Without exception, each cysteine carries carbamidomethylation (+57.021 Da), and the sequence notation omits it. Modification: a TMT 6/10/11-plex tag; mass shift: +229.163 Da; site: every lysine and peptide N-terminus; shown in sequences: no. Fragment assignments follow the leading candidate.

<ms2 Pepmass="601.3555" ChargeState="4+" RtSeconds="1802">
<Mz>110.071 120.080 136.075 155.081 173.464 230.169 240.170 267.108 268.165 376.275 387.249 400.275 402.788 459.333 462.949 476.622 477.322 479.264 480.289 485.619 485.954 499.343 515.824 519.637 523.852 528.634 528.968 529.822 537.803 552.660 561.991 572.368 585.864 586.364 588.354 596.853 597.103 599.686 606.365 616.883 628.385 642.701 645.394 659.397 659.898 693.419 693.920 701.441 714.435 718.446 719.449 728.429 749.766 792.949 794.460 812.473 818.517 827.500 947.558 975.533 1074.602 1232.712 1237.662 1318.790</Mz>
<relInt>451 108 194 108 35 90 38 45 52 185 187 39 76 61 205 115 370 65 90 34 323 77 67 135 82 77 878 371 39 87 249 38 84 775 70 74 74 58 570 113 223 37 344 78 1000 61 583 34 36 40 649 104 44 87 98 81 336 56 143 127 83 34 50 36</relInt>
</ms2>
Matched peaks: b7^2+ at 659.898; b9^3+ at 528.968; b6^2+ at 586.364; y4 at 719.449; y3 at 606.365; Imm-H at 110.071; b5^2+ at 529.822; y2 at 477.322; y5 at 818.517; b8^3+ at 485.954; b10^3+ at 561.991; b3^2+ at 387.249; y1 at 376.275; y6 at 947.558; Imm-F at 120.080; b8^2+ at 728.429; cleaved tag at 230.169; b4^2+ at 480.289; b9^2+ at 792.949; p-NH3^4+ at 597.103; p-H2O^4+ at 596.853; y3-H2O at 588.354; b11^3+ at 599.686; internal-HE at 267.108; b12^3+ at 642.701; b7 at 1318.790; y4-H2O at 701.441
Assignment: KADWVIFHEVLETK
P(correct): 0.99
Molecular formula: C105[13C]12H183N22[15N]3O28 | Calculated mass: 2401.3978 Da | Precursor mass error: -2.0 ppm | Intensity explained: 66% | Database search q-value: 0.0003 | Source protein: RNA helicase (CTHT_0002590, G0RZD6) | Protein's organism: Chaetomium thermophilum
Likely co-fragmented peptide: GLVEPSYVYLPGIPGGEEIAKK, 5+, precursor 601.55. Ions: b2 at 400.275; b3 at 499.343; b4 at 628.385; b6 at 812.473; b7 at 975.533; b8 at 1074.602; b9 at 1237.662

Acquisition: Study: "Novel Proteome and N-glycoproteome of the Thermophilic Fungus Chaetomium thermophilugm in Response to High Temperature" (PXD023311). Species sampled: Thermochaetoides thermophila. Sample details: strain: CGMCC 3.17990; material: mycelium; medium: CCM medium; time: 3 days growth; temperature: 30, 50 and 55 °C mixed in one TMT set; fraction: 11. Cleavage enzyme: trypsin. Instrument: Q Exactive Plus; fragmentation: HCD.